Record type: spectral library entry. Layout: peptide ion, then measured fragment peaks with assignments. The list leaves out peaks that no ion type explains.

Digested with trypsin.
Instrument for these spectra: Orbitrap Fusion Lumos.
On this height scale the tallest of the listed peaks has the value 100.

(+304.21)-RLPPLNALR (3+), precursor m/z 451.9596
175.118	100	y1
231.160	43	b1++
271.176	27	y2-NH3
288.201	13	y2
305.213	27	intact tag
336.229	11	b3++
342.211	10	y6++
390.737	27	y7++
498.318	37	b6++
533.836	28	b7++
557.370	40	b2-NH3
586.366	20	y5
683.418	64	y6
780.470	95	y7
893.553	24	y8
Match confidence: 99%

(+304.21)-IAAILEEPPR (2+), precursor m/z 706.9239
305.214	25	intact tag
352.198	32	y3-NH3
369.223	100	y3
390.304	25	a1
418.298	54	b1
498.266	24	y4
560.371	30	b3
627.311	13	y5
673.454	24	b4
915.583	21	b6
995.544	28	y9
1044.624	26	b7
Match confidence: 95%